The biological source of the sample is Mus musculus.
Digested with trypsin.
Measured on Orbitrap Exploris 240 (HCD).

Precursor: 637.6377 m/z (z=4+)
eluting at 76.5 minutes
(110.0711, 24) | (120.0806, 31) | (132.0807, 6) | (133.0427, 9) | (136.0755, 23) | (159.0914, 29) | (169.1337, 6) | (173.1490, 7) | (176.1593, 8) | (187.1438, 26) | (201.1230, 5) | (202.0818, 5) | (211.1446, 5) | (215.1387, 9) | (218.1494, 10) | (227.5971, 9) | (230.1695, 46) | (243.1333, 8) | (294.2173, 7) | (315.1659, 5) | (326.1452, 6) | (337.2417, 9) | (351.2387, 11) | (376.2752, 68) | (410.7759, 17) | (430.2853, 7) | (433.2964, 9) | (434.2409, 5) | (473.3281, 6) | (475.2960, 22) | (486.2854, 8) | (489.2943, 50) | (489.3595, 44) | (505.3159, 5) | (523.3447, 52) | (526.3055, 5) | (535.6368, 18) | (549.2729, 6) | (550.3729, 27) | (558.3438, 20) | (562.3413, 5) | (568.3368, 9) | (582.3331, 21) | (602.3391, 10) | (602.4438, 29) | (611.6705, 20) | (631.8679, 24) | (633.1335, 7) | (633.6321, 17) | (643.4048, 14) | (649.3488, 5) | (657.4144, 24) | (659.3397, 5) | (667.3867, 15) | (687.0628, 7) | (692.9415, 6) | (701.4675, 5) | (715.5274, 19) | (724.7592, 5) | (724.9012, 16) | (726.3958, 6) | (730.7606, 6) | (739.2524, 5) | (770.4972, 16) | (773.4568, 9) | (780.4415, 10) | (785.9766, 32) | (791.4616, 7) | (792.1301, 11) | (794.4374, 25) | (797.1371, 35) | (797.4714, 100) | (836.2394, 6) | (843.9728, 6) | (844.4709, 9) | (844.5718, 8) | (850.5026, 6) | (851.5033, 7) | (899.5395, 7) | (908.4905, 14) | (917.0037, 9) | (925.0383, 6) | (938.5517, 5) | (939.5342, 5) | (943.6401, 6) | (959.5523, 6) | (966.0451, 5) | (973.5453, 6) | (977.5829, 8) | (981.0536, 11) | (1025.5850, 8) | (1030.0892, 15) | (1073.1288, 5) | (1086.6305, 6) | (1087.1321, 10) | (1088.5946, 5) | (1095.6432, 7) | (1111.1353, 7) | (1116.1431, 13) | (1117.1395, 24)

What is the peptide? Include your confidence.
[TMT6plex]-K[TMT6plex]NFEWVADRVELLLK[TMT6plex] [99%]

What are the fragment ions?
ion	m/z
y1	376.2752
b4++	489.2943
cleaved tag	230.1695
y2	489.3595
y11++	785.9766
imm(F)	120.0806
imm(W)	159.0914
y3	602.4438
y7++	550.3729
b9-NH3++	794.4374
b6++	631.8679
b5++	582.3331
b11+++	611.6705
y4	715.5274
b9+++	535.6368
b8++	724.9012
b13++	1030.0892
b7++	667.3867
y9++	643.4048
b11-NH3++	908.4905
b2++	351.2387
y14++	981.0536
b14++ iso1	1087.1321
int EL-CO	215.1387
b11++	917.0037
b10-NH3++ iso1	844.4709
int EL	243.1333
y5	844.5718
b4	977.5829
b13+++	687.0628
b1++	294.2173
precursor-H2O++++	633.1335
y6	943.6401
y10++	692.9415
b12++	973.5453
b10-NH3++	843.9728
b14++	1086.6305
y12++	850.5026
b2	701.4675
b14+++	724.7592

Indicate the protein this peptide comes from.
Bifunctional phosphoribosylaminoimidazole carboxylase/phosphoribosylaminoimidazole succinocarboxamide synthetase (Paics, Q9DCL9), residues 247 to 261.